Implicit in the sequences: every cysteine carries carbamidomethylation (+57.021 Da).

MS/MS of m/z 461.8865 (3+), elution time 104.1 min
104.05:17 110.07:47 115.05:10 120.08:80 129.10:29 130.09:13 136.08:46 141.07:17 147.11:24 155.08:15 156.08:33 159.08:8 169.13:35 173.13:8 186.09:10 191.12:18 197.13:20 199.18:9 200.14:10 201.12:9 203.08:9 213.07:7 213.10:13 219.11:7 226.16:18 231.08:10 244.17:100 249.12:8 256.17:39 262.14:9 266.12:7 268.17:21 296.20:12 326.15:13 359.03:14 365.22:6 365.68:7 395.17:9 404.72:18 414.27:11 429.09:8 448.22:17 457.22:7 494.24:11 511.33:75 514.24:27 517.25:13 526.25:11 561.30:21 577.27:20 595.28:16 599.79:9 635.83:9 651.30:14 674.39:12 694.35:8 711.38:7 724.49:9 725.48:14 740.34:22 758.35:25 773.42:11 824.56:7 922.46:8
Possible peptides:
1) GGAFEGTLHGPFGH | 0.99
Chemical formula: C63H86N18O18 | Mass error: +0.7 ppm | Intensity explained: 27% | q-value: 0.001 | Precursor neutral mass: 1382.638 Da | Termini: one end was not made by the enzyme | Stretches of unproven order: G6-L8, P11-F12
Labelled peaks: y1 (156.08) | y2 (213.10) | y4 (457.22) | y5 (514.24) | y6 (651.30) | y6(2+) (326.15) | y9 (922.46) | y10(2+) (526.25) | y11(2+) (599.79) | b2 (115.05) | b3 (186.09) | y10-18(2+) (517.25) | b12-18(2+) (577.27) | imm. H (110.07) | imm. F (120.08)

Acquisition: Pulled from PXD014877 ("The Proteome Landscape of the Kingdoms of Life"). Experimental condition: organism: Gallus gallus; fraction: high-pH fraction 7. The protein sample was treated with trypsin for digestion. Fragment spectra were generated by HCD and measured on Q Exactive.